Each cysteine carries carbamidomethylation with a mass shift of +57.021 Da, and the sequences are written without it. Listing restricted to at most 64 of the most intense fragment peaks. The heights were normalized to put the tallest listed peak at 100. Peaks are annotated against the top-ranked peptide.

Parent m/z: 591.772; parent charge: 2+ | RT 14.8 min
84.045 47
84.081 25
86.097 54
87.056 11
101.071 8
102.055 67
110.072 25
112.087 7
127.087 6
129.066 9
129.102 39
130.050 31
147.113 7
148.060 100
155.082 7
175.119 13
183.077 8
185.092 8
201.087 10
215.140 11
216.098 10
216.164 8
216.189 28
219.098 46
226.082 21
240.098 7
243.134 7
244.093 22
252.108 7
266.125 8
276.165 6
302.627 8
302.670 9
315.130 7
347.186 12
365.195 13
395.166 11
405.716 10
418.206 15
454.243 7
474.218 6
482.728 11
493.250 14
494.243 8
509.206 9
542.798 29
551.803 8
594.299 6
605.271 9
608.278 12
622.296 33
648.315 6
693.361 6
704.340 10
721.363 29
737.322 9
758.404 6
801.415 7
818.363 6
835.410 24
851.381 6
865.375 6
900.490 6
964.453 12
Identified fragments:
* 148.060 = y1+
* 102.055 = immonium E
* 86.097 = immonium L/I
* 84.045 = immonium E-H2O
* 219.098 = y2+
* 622.296 = b5+
* 130.050 = y1-H2O+
* 721.363 = b6+
* 110.072 = immonium H
* 835.410 = b7+
* 244.093 = internal NE
* 226.082 = internal NE-H2O
* 418.206 = b7++
* 493.250 = b4+
* 365.195 = b3+
* 964.453 = b8+
* 347.186 = b3-H2O+
* 482.728 = b8++
* 87.056 = immonium N
* 395.166 = internal HQE
* 704.340 = b6-NH3+
* 201.087 = y2-H2O+
* 216.098 = internal NE-CO
* 605.271 = b5-NH3+
* 101.071 = immonium Q
* 266.125 = internal HQ
* 315.130 = internal NEA
* 252.108 = internal NH
* 594.299 = a5+
* 474.218 = b8-NH3++
* 818.363 = y7+
Proposed peptides:
1. INHQEVNEAE (0.99)
Formula: C48H75N15O20; Monoisotopic mass: 1181.5313 Da; Explained intensity: 66%; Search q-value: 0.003; Measured neutral mass: 1181.529 Da; Specificity: one end was not made by the enzyme

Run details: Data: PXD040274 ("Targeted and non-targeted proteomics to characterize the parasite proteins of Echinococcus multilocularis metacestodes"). The sample analysed here came from Echinococcus multilocularis. Proteins were subjected to digestion with trypsin. Fragmentation was done with HCD.